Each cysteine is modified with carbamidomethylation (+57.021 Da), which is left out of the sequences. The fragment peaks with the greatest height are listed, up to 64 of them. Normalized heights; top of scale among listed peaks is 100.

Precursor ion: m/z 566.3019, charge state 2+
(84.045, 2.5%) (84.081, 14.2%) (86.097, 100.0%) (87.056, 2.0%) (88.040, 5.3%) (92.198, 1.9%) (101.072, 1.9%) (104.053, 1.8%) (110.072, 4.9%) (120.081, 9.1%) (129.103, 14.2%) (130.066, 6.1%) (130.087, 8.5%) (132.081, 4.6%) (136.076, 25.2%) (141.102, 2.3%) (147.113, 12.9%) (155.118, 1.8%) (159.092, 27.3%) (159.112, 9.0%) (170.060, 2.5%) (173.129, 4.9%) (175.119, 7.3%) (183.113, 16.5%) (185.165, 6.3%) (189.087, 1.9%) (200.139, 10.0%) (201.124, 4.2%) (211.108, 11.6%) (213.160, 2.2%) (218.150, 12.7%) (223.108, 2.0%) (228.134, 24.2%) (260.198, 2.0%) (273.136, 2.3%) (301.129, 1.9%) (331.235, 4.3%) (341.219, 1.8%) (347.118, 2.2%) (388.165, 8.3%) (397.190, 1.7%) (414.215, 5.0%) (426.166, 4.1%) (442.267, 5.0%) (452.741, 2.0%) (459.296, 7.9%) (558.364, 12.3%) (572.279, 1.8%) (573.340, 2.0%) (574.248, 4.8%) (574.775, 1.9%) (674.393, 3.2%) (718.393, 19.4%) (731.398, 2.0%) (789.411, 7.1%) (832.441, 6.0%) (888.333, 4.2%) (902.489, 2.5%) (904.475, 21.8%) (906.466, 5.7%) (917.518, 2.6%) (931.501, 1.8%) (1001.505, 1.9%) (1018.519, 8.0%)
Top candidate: LNWCVQIAK (0.99)
Modifications: only the fixed ones | Calculated mass: 1130.5907 Da | Mass error: -1.2 ppm | Matched intensity: 68% | Residues the ladder does not order: none
Peak identities: y1+ = 147.113, y2+ = 218.150, y3+ = 331.235, y4+ = 459.296, y5+ = 558.364, y6+ = 718.393, y7+ = 904.475, y7++ = 452.741, y8+ = 1018.519, b2+ = 228.134, b3+ = 414.215, b4+ = 574.248, y1-H2O+ = 129.103, y1-NH3+ = 130.087, y2-NH3+ = 201.124, y4-NH3+ = 442.267, b2-NH3+ = 211.108, b3-NH3+ = 397.190, a2+ = 200.139, int. NW-CO = 273.136, int. NW = 301.129, int. VQI = 341.219, int. WC = 347.118, int. CVQ = 388.165, imm Q-NH3 = 84.045, imm K-NH3 = 84.081, imm L/I = 86.097, imm N = 87.056, imm Q = 101.072, imm W = 159.092

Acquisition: Source organism: Homo sapiens. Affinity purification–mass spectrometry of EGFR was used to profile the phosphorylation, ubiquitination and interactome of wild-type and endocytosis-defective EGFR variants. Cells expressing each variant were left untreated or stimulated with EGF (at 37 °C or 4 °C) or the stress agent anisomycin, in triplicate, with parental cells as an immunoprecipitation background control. Recorded for this sample: material: cells; genotype: wild type EGFR; treatment: EGF; extract: EGFR immunoprecipitate; method: AP-MS, Q Exactive. Peptide fragmentation: HCD.